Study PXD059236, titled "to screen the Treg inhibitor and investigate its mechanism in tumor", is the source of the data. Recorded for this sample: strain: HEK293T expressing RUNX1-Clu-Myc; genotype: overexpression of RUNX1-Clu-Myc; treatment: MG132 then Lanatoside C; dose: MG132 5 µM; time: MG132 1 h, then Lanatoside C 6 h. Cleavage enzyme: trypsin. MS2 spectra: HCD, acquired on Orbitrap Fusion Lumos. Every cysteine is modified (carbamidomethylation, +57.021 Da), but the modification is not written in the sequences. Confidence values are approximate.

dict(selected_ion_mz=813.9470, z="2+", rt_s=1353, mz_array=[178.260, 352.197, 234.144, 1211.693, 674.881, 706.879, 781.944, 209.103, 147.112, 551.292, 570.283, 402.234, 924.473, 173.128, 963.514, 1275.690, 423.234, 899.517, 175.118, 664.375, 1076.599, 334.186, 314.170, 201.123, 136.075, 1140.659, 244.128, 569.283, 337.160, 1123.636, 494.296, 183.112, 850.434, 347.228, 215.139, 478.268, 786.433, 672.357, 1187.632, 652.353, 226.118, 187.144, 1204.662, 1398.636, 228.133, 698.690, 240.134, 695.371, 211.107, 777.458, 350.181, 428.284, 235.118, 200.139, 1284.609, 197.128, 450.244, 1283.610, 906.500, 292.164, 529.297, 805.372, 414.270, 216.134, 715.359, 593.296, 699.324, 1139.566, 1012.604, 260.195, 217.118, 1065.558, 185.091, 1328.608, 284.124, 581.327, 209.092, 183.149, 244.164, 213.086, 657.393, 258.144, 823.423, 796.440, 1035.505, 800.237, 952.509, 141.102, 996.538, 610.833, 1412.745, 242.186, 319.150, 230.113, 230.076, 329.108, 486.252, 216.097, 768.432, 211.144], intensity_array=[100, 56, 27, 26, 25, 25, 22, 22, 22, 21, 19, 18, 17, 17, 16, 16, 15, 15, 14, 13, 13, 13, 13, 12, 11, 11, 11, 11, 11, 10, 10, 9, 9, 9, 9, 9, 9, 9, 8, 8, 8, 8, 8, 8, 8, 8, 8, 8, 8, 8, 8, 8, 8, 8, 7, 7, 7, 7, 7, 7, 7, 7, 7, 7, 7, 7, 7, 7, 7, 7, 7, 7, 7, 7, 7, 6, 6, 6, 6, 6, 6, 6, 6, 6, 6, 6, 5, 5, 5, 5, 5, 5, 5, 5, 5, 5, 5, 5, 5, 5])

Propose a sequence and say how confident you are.
- TLHAQIIEKDAM(+15.99)IK - very high, 99%

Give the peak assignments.
352.197 b3, 1211.693 y11-CH4SO, 674.881 y12-CH4SO^2+, 706.879 y12^2+, 781.944 precursor-CH4SO^2+, 147.112 y1, 551.292 b5, 963.514 y8, 1275.690 y11, 423.234 b4, 899.517 y8-CH4SO, 664.375 b6, 1076.599 y9, 334.186 b3-H2O, 1140.659 y10-CH4SO, 337.160 internal HAQ, 850.434 y7, 215.139 b2, 478.268 y4, 786.433 y7-CH4SO, 1187.632 y10-NH3, 187.144 a2, 1204.662 y10, 777.458 b7, 197.128 b2-H2O, 450.244 internal LHAQ, 906.500 b8, 529.297 y5-CH4SO, 414.270 y4-CH4SO, 593.296 y5, 1012.604 y9-CH4SO, 260.195 y2, 657.393 y6-CH4SO, 610.833 b11^2+, 1412.745 y12, 242.186 y2-H2O, 486.252 internal IEKD

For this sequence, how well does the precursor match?
We calculate m/z 813.9478, so the error is -1.0 ppm.

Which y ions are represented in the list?
y1, y2, y4, y5, y7, y8, y9, y10, y11 and y12.

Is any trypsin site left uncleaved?
Number missed: 1, directly after K9.

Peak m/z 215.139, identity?
m/z 215.139 represents b2, namely the first 2 residues (TL), charge 1+.